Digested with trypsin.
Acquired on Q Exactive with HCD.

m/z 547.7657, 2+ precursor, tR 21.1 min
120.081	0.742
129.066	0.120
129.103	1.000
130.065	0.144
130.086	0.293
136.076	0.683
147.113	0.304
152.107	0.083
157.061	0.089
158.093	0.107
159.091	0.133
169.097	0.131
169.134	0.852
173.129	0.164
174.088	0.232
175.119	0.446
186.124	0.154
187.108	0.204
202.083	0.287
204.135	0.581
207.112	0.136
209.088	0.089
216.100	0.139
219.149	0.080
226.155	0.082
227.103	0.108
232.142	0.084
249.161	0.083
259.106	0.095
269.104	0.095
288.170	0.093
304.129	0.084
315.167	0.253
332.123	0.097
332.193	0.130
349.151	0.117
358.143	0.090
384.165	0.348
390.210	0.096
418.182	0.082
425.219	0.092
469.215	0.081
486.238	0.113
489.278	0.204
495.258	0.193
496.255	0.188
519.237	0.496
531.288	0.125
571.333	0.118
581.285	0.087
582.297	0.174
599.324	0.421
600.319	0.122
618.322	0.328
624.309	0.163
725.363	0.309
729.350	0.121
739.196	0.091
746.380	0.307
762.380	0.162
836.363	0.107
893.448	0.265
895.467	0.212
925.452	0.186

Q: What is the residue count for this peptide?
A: It contains 9 residues.

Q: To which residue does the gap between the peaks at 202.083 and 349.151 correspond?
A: Delta = 147.068; match: phenylalanine (F) (residue mass 147.068).

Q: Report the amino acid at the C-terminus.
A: R (arginine).

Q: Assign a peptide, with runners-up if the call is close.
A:
  NSFQEVNTR (prob. 0.99)

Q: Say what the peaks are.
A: immonium F 120.081; y1-NH3 158.093; a2 174.088; y1 175.119; b2 202.083; int(VNT) 315.167; b3-NH3 332.123; b3 349.151; y3 390.210; y4 489.278; y5 618.322; y6-NH3 729.350; y6 746.380; y7 893.448

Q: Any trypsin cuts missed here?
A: No site was missed.

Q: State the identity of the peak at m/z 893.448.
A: The peak at m/z 893.448 is assigned to y7, which represents the last 7 residues (FQEVNTR), charge 1+.

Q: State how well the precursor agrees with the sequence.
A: Error in ppm: +1.5 (calculated m/z 547.7649).

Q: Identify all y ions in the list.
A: y1, y3, y4, y5, y6 and y7.